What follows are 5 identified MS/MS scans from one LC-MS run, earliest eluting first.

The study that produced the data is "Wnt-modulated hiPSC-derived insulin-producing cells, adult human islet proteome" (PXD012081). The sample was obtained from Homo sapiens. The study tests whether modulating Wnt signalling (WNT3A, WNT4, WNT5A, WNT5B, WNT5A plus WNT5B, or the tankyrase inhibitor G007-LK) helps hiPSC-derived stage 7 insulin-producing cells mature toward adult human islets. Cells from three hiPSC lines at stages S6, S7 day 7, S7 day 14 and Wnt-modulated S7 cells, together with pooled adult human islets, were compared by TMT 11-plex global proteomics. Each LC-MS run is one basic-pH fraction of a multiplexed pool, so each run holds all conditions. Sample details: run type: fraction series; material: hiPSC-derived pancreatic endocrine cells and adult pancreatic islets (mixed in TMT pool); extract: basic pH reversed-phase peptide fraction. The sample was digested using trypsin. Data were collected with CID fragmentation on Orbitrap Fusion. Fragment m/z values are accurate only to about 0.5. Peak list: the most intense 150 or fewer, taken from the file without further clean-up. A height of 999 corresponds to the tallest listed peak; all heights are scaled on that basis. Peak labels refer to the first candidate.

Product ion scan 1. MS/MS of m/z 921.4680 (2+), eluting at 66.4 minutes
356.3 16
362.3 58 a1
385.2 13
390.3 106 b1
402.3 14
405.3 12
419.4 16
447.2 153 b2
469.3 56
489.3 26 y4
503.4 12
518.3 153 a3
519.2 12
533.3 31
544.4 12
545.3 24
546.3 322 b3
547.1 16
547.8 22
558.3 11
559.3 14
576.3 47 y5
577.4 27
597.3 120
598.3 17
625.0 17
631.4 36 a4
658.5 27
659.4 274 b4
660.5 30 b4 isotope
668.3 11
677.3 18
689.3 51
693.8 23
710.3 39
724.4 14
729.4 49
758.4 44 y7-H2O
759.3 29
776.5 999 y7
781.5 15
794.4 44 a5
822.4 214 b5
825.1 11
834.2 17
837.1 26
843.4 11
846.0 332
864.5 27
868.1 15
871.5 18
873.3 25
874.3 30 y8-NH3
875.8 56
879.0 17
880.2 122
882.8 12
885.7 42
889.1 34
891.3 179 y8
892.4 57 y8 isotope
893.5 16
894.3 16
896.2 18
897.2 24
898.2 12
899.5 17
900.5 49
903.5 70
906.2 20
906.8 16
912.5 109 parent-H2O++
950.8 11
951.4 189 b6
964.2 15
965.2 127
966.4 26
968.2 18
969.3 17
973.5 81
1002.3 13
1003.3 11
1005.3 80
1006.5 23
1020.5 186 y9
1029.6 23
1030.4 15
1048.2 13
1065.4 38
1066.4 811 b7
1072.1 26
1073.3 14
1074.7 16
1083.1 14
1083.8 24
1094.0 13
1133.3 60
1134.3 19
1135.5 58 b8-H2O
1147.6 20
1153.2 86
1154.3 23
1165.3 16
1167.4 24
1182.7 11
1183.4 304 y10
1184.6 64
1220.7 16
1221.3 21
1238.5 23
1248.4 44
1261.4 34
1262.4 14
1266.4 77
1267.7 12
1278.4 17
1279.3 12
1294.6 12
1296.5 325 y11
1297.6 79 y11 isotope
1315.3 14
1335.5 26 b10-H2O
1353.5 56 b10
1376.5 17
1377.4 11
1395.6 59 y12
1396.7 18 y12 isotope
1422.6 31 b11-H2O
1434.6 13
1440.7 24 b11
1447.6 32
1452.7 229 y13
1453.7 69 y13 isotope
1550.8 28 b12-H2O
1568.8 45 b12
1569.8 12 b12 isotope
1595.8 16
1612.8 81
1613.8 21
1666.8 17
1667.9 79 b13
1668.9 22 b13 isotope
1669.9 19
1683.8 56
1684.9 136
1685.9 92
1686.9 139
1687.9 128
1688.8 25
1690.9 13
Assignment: (+229.16)-C(+57.02)GVLYEDSLSSQVR
Est. probability: 99%
Precursor mass error: +1.2 ppm
Cleavages seen: 12 of 13
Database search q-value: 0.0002
Precursor neutral mass: 1840.921 Da
Residues the ladder does not order: S8-L9

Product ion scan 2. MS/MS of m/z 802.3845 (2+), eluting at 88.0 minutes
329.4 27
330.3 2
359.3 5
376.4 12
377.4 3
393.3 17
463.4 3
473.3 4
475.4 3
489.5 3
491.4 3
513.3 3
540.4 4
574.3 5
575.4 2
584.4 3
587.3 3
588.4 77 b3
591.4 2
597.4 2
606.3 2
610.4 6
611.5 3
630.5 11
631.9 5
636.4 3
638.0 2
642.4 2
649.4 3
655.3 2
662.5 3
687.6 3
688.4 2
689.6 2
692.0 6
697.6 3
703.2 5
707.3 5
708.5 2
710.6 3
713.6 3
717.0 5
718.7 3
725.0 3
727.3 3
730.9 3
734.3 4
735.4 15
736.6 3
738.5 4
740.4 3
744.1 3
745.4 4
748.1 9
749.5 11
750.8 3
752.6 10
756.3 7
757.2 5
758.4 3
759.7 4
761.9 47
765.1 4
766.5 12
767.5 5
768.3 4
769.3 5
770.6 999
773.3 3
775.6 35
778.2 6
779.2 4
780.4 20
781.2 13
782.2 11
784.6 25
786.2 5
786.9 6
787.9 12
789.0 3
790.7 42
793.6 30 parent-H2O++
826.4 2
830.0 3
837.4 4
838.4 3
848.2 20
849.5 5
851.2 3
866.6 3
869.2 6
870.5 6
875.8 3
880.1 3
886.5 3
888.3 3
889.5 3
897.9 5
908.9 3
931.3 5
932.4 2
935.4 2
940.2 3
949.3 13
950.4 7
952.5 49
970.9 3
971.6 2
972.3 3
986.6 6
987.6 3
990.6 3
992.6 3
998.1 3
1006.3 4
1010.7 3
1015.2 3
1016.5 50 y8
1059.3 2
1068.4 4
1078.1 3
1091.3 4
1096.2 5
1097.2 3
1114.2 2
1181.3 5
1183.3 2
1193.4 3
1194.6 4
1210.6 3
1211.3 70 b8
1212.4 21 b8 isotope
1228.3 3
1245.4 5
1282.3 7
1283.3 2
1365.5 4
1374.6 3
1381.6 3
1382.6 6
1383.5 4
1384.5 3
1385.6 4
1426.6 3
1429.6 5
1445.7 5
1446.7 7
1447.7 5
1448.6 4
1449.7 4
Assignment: (+229.16)-ENDFLTFDAM(+15.99)R
Est. probability: 90%
Precursor mass error: -0.4 ppm
Cleavages seen: 2 of 10
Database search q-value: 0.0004
Precursor neutral mass: 1602.754 Da
Residues the ladder does not order: E1-D3, F4-D8, A9-R11

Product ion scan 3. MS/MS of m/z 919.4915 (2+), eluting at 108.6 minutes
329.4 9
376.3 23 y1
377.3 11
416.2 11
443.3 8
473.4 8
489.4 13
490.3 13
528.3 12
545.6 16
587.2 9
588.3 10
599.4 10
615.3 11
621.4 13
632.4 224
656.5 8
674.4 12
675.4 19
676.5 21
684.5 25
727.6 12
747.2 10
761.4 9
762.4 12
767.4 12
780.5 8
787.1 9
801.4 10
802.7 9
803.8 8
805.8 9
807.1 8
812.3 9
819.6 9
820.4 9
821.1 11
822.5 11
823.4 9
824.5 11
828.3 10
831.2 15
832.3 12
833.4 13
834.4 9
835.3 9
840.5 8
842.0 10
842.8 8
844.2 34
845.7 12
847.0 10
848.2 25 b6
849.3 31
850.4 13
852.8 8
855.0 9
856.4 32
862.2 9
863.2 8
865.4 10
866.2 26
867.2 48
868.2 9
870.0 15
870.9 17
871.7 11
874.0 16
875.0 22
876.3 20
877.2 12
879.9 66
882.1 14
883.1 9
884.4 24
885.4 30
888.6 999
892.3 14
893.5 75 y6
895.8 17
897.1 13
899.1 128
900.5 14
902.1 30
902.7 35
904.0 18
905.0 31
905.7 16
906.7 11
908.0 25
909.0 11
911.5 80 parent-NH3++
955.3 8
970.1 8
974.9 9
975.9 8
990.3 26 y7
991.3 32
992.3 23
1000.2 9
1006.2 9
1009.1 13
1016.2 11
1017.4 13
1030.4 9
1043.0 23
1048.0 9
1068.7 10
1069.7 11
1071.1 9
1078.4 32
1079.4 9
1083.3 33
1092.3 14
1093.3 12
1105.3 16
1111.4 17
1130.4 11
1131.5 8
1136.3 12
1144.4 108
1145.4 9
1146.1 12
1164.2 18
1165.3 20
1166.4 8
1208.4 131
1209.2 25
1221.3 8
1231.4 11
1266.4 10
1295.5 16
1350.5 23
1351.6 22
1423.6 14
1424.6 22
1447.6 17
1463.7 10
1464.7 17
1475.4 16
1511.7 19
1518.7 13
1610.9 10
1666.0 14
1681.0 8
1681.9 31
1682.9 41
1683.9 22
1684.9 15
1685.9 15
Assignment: (+229.16)-WGNSSSPAFGELK(+229.16)
Est. probability: 90%
Precursor mass error: -5.0 ppm
Cleavages seen: 3 of 12
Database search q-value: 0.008
Precursor neutral mass: 1836.968 Da
Residues the ladder does not order: W1-S6, A8-L12

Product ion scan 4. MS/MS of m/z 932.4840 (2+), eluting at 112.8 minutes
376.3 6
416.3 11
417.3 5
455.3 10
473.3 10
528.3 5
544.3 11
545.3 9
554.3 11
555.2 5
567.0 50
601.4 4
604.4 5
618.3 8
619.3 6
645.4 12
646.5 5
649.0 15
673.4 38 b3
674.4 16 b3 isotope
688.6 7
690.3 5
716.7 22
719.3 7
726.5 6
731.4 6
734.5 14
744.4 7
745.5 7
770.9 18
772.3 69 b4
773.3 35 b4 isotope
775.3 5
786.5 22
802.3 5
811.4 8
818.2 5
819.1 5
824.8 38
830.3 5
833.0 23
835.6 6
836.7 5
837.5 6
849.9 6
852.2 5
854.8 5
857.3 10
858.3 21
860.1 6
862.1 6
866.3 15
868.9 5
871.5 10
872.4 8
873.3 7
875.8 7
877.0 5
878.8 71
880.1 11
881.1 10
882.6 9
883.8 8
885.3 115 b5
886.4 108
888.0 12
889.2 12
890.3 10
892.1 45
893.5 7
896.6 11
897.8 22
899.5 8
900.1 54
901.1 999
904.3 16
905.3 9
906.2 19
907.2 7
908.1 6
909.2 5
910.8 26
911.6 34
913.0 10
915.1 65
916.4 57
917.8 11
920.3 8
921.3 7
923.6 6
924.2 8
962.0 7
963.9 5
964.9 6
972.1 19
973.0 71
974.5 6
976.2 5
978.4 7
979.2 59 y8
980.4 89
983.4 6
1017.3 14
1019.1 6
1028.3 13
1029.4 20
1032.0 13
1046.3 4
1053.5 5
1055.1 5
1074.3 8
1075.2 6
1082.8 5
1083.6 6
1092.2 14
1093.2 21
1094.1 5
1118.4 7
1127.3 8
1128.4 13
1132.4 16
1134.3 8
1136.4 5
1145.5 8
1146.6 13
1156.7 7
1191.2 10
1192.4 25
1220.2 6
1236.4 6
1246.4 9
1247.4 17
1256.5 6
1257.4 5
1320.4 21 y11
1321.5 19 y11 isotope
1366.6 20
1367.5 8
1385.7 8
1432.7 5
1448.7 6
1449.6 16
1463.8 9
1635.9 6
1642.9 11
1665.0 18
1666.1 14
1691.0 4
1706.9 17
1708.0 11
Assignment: (+229.16)-WQEVIPYTPAM(+15.99)QR
Est. probability: 90%
Precursor mass error: -0.9 ppm
Cleavages seen: 4 of 12
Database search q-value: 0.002
Precursor neutral mass: 1862.953 Da
Residues the ladder does not order: W1-Q2, P6-R13

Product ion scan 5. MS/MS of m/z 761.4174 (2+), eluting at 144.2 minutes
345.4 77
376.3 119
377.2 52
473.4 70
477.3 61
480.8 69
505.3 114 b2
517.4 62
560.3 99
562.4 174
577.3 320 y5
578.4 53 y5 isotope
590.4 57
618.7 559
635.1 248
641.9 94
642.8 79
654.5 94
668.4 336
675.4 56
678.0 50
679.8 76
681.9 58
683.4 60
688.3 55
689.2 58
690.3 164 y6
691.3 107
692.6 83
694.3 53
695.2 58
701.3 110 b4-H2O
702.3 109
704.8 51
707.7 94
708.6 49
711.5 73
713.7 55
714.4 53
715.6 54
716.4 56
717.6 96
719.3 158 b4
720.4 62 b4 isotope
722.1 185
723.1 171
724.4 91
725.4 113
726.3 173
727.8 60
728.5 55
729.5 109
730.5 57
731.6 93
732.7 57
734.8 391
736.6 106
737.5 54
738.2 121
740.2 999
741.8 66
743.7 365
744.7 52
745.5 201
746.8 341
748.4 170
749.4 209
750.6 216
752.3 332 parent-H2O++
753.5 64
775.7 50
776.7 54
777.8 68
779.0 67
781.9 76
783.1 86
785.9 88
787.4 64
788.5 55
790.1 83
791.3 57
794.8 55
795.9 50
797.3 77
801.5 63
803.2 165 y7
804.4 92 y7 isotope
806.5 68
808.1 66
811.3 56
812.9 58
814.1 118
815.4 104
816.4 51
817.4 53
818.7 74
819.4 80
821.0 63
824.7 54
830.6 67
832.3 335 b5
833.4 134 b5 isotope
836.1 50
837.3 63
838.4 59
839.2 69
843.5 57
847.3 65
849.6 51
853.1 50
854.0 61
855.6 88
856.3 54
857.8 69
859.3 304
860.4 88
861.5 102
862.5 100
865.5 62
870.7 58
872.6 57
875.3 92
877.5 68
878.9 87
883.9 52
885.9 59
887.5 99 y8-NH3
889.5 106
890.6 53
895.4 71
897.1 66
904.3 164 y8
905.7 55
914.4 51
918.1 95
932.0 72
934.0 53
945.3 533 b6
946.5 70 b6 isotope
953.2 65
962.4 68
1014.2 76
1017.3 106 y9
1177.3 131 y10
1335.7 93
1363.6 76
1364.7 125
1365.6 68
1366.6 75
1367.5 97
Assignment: (+229.16)-DC(+57.02)LTLIPAFSR
Est. probability: 98%
Precursor mass error: -1.4 ppm
Cleavages seen: 6 of 10
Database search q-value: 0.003
Precursor neutral mass: 1520.820 Da
Residues the ladder does not order: P7-R11